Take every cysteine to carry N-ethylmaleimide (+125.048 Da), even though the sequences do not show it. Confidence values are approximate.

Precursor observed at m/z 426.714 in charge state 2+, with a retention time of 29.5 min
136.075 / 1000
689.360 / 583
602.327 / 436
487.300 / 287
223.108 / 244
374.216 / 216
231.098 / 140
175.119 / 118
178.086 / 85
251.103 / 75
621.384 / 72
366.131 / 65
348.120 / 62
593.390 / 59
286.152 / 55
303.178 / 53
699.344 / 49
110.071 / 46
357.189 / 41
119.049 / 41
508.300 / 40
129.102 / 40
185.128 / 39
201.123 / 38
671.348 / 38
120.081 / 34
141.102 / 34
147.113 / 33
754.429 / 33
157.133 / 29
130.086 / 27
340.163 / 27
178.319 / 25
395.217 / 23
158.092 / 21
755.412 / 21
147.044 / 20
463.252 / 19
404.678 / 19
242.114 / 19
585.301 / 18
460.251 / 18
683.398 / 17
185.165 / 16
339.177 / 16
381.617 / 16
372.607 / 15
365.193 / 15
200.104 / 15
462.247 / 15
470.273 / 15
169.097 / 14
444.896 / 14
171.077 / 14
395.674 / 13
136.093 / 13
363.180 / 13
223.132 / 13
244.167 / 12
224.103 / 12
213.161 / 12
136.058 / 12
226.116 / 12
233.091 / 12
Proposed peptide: YSDIAQR
Posterior probability: 0.99
Mods: none
Share of listed intensity explained: 74%
Observed mass: 851.413 Da
Termini: one end was not made by the enzyme
Peak assignments: y1 at 175.119; y2 at 303.178; y3 at 374.216; y4 at 487.300; y5 at 602.327; y6 at 689.360; b2 at 251.103; b3 at 366.131; y1-NH3 at 158.092; y2-NH3 at 286.152; y3-NH3 at 357.189; y4-NH3 at 470.273; y5-NH3 at 585.301; y6-H2O at 671.348; b2-H2O at 233.091; b3-H2O at 348.120; a2 at 223.108; IA-CO internal at 157.133; IA internal at 185.128; AQ internal at 200.104; imm(Y) at 136.075

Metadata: The study's record names Yarrowia lipolytica and Rhodotorula toruloides. Recorded for this sample: strain: IFO0880; material: cells; method: label-free data-dependent acquisition, Orbitrap Fusion Lumos. The protein sample was treated with trypsin for digestion. Ion dissociation was performed by HCD.